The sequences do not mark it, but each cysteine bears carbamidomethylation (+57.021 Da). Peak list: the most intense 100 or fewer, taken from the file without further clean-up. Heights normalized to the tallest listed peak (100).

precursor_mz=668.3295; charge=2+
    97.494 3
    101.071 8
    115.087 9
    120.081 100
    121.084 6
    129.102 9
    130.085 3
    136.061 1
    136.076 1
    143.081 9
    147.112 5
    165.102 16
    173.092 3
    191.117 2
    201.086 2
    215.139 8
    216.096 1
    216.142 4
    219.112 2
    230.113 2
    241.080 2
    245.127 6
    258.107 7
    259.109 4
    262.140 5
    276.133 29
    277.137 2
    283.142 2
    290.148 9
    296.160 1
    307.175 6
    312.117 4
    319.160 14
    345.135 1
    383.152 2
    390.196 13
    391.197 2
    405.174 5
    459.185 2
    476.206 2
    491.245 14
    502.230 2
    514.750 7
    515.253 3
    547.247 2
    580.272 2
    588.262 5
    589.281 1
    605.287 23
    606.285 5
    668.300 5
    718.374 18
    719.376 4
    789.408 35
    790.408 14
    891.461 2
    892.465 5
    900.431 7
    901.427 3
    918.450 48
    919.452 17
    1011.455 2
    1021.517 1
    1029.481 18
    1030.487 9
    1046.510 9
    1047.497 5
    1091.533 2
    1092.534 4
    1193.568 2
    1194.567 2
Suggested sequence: AAFQEALNTAGDK (confidence 0.99)
Chemical formula: C57H90N16O21
Theoretical neutral mass: 1334.6466 Da
Matched intensity: 83%
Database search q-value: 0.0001
Protein match: Thioredoxin (EGK_00607, A0A8J8Y1Q0)
Position in protein: 9-21
Taxon: Macaca mulatta
Measured neutral mass: 1334.644 Da
Residues the ladder does not order: none
Marked peaks:
101.071  immonium Q
115.087  a(2)+
120.081  immonium F
121.084  immonium F 13C
129.102  y(1)-H2O+
130.085  y(1)-NH3+
143.081  b(2)+
147.112  y(1)+
173.092  int(TA)
191.117  int(AF-CO)
201.086  int(EA)
216.096  int(NT)
219.112  int(AF)
230.113  int(TAG)
258.107  int(QE)
262.140  y(2)+
276.133  int(FQ)
277.137  int(FQ) 13C
290.148  b(3)+
319.160  y(3)+
390.196  y(4)+
391.197  y(4)+ 13C
405.174  int(FQE)
491.245  y(5)+
514.750  y(10)-H2O++
515.253  y(10)-H2O++ 13C
547.247  b(5)+
588.262  y(6)-NH3+
605.287  y(6)+
718.374  y(7)+
719.376  y(7)+ 13C
789.408  y(8)+
790.408  y(8)+ 13C
900.431  y(9)-H2O+
901.427  y(9)-H2O+ 13C
918.450  y(9)+
919.452  y(9)+ 13C
1029.481  y(10)-NH3+
1030.487  y(10)-NH3+ 13C
1046.510  y(10)+
1193.568  y(11)+
1194.567  y(11)+ 13C

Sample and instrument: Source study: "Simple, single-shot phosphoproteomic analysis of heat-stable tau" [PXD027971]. The study's record names Macaca mulatta and Rattus norvegicus. The sample: material: dorsolateral prefrontal cortex; time: 7 years of age; age group: young; extract: heat-stable fraction, total lysate (unenriched). The peptides come from proteins digested with trypsin. The instrument in this experiment was Q Exactive.